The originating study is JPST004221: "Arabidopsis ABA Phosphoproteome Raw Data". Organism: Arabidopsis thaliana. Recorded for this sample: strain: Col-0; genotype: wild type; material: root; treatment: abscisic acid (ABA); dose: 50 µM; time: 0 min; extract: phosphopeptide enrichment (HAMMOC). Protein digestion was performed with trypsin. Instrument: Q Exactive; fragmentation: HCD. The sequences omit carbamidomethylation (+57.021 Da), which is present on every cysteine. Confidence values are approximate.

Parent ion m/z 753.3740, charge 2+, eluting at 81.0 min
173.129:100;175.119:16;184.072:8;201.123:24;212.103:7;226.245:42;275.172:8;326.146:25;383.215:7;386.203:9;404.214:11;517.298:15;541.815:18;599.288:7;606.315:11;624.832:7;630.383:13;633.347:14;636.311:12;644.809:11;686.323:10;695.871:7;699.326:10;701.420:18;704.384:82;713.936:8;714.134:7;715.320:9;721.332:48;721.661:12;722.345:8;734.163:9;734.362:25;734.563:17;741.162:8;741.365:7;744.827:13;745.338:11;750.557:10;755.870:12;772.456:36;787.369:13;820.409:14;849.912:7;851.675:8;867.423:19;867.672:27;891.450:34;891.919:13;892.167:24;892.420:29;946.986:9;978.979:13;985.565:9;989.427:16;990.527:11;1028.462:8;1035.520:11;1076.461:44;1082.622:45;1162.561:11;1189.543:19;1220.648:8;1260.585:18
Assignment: AAS(+79.97)NPNVAALIEQK, probability 99%
Modifications: phosphorylation on S3
Monoisotopic mass: 1504.7287 Da
Precursor error: +3.2 ppm
Cleavages seen: 8 of 13
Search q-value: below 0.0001
Order not fixed by the main ion series: A1-N4, N6-V7, Q13-K14
Fragment ions: 212.103 is b3-H3PO4, 275.172 is y2, 326.146 is b4-H3PO4, 386.203 is y3-H2O, 404.214 is y3, 517.298 is y4, 541.815 is y10++, 630.383 is y5, 633.347 is y12-H3PO4++, 636.311 is b7-H3PO4, 701.420 is y6, 704.384 is prec-H3PO4++, 772.456 is y7, 985.565 is y9, 1082.622 is y10